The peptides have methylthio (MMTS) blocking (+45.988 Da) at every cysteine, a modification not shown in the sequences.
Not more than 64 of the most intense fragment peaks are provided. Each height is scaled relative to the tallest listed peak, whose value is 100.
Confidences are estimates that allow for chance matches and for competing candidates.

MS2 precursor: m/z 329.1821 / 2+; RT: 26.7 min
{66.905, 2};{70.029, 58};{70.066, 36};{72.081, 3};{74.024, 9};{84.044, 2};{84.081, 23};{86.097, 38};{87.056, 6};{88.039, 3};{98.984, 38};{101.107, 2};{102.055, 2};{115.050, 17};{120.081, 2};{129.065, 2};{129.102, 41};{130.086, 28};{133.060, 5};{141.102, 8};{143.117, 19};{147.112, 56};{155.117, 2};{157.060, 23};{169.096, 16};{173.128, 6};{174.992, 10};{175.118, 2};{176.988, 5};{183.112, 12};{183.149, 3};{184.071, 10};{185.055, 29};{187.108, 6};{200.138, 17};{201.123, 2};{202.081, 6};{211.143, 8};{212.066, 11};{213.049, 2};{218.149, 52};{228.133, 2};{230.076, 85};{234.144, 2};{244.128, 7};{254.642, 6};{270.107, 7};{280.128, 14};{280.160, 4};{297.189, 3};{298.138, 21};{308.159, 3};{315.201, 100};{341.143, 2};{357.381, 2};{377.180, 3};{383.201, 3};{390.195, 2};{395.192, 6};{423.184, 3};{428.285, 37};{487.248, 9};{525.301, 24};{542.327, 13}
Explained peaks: P immonium (70.066) | K-NH3 immonium (84.081) | L/I immonium (86.097) | D immonium (88.039) | K immonium (101.107) | y1-H2O (129.102) | y1-NH3 (130.086) | a2 (143.117) | y1 (147.112) | y2-H2O (200.138) | y2-NH3 (201.123) | y2 (218.149) | y5 2+ (244.128) | int(PGD) (270.107) | int(PGDA) (341.143) | y4 (390.195) | y5 (487.248)
Candidate peptides:
  GIPGDAK | very likely
Chemical formula: C28H48N8O10
Theoretical neutral mass: 656.3493 Da
Share of listed intensity explained: 35%
Bond coverage: 4 of 6
Neutral mass: 656.350 Da

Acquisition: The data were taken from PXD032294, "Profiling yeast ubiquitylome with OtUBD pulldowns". The material is from Saccharomyces cerevisiae. Sample details: material: whole cell lysate, affinity pulldown eluate; medium: YPD; time: mid-exponential phase. Peptides were produced with trypsin as the protease. Data were collected on Q Exactive.